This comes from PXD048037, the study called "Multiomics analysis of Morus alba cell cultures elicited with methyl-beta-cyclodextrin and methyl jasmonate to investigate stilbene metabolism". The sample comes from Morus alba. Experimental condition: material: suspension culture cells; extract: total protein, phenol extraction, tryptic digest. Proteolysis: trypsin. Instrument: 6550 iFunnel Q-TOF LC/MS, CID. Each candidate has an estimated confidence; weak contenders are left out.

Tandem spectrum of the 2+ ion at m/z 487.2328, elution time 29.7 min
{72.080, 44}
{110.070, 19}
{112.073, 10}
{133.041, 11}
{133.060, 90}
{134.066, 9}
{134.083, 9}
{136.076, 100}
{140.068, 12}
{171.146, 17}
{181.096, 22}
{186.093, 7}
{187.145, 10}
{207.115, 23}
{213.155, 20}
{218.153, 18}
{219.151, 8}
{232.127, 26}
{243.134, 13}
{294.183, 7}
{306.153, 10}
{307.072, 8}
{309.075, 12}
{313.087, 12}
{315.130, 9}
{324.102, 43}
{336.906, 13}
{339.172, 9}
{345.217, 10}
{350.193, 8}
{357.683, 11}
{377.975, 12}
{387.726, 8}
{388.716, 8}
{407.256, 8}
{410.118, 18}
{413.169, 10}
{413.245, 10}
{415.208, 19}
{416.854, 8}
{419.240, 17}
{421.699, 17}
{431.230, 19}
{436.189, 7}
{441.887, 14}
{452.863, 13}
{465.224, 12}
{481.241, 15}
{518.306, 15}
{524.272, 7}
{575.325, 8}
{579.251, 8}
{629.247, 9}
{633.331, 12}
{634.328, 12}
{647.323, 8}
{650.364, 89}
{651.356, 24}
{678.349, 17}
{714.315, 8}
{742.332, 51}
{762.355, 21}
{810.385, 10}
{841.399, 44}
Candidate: YC[Carbamidomethyl]PHALVN
Conf.: 95%
Other candidates: none
Mods: carbamidomethylation on C2
Molecular formula: C43H64N12O12S
Intensity explained: 51%
Measured neutral mass: 972.451 Da
Peptide ends: one end was not made by the enzyme
Stretches of unproven order: P3-A5
Peak assignments:
133.06 y1
232.13 y2
345.22 y3
650.36 y6
810.39 y7
324.10 b2
629.25 b5
315.13 b5^2+
742.33 b6
841.40 b7
633.33 y6-NH3
306.15 PHA internal
419.24 PHAL internal
518.31 PHALV internal
72.08 V immonium
110.07 H immonium
136.08 Y immonium